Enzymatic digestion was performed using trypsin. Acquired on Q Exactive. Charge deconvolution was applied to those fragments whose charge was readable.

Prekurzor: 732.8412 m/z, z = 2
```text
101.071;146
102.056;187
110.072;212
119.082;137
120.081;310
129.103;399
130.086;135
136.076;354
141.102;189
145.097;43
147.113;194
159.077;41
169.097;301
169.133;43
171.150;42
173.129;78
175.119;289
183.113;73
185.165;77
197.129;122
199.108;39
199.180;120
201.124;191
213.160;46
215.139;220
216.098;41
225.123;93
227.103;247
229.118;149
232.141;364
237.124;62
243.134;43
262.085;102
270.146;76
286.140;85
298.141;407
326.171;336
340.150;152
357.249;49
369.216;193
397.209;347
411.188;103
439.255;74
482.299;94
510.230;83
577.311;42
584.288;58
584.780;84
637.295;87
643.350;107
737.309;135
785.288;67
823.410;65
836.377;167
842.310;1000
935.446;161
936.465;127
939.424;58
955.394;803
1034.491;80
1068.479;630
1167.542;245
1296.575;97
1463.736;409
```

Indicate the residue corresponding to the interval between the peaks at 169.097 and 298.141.
The observed gap, 129.044, agrees with the residue mass of glutamate (E), 129.043.

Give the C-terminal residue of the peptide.
Arginine, symbol R.

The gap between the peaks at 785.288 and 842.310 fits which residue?
Delta = 57.022; match: glycine (G) (residue mass 57.021).

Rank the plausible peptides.
APEVILGC[Carbamidomethyl]DYDGR
Assignment confidence: 0.99
Could also be: none found

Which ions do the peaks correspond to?
175.119 y1 +R
232.141 y2 +G
510.230 y4 +YD
785.288 y6 +C[Carbamidomethyl]D
842.310 y7 +G
955.394 y8 +L
1068.479 y9 +I
1167.542 y10 +V
169.097 b2 +AP
298.141 b3 +E
397.209 b4 +V
141.102 a2
270.146 a3
369.216 a4
185.165 int. VI-28
199.108 int. PE-28
201.124 int. EV-28
213.160 int. VI
227.103 int. PE
229.118 int. EV
326.171 int. PEV
439.255 int. PEVI
102.056 E immonium
136.076 Y immonium

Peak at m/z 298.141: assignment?
The ion b3 accounts for m/z 298.141: the first 3 residues (APE), charge 1+.

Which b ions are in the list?
b2, b3 and b4.